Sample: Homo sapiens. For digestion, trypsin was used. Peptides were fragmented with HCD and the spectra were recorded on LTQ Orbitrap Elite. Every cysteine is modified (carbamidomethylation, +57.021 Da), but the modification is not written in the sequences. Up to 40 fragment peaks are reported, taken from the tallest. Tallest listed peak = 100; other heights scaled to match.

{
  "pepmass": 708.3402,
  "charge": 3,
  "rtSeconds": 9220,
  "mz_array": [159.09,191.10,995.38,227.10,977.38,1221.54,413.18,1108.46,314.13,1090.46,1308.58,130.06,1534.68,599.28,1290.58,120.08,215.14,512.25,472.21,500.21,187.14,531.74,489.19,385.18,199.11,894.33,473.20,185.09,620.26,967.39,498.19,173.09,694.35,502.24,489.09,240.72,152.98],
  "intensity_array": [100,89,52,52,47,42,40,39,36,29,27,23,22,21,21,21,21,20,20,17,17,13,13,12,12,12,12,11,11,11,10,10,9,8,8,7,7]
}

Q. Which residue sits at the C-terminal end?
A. Alanine, A.

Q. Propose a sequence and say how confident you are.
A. FGMHFCGGTLISPEWVLTA
ID confidence: 0.99

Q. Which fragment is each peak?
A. 159.09 -> imm(W); 191.10 -> y2; 995.38 -> b9; 227.10 -> int PE; 977.38 -> b9-H2O; 1221.54 -> b11; 413.18 -> int PEW; 1108.46 -> b10; 314.13 -> int SPE; 1090.46 -> b10-H2O; 1308.58 -> b12; 1534.68 -> b14; 1290.58 -> b12-H2O; 120.08 -> imm(F); 215.14 -> int TL; 512.25 -> int PEWV; 500.21 -> int SPEW; 187.14 -> int TL-CO; 489.19 -> b9-H2O^2; 199.11 -> int PE-CO; 894.33 -> b8; 473.20 -> b4; 185.09 -> int SP; 620.26 -> b5; 967.39 -> a9; 498.19 -> b9^2; 173.09 -> y2-H2O

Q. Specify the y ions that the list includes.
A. y2.

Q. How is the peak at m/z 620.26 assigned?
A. You are looking at b5 at m/z 620.26, which corresponds to the first 5 residues (FGMHF), charge 1+.